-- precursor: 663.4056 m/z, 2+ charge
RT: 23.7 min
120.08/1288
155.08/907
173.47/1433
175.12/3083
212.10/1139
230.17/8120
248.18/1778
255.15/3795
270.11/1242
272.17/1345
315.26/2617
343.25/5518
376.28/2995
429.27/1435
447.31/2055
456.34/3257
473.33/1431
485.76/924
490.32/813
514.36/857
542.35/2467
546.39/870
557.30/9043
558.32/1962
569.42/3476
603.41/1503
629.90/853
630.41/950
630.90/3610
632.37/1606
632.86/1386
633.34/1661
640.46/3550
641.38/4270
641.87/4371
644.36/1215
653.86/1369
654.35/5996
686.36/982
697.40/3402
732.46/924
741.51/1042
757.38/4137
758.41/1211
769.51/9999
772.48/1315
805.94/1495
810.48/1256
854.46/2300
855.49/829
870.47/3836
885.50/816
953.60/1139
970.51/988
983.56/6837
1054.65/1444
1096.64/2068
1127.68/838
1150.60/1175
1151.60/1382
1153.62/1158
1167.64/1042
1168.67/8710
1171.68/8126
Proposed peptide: [+229.1629]-LLLAEPSTPR
Posterior probability: 0.99
Formula: C57[13C]4H105N14[15N]O17; Theoretical neutral mass: 1324.7917 Da; Matched intensity: 44%; Bond coverage: 8 of 9; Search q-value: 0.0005; From protein: Uncharacterized protein (CHLRE_06g283800v5, A0A2K3DPU1); Organism: Chlamydomonas reinhardtii; Precursor neutral mass: 1324.797 Da
Peak annotations:
| m/z | ion |
|---|---|
| 175.12 | y1 |
| 230.17 | tag ion |
| 255.15 | y2-17 |
| 272.17 | y2 |
| 315.26 | a1 |
| 343.25 | b1 |
| 456.34 | b2 |
| 557.30 | y5 |
| 569.42 | b3 |
| 640.46 | b4 |
| 686.36 | y6 |
| 741.51 | a5 |
| 757.38 | y7 |
| 769.51 | b5 |
| 870.47 | y8 |
| 953.60 | b7 |
| 983.56 | y9 |
| 1054.65 | b8 |

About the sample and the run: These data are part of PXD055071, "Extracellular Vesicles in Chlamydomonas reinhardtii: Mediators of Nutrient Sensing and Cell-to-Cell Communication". The sample was obtained from Chlamydomonas reinhardtii. Conditions of this sample: material: extracellular vesicles from culture medium. The proteins were cleaved with trypsin. Instrument: Orbitrap Fusion (fragmentation by HCD).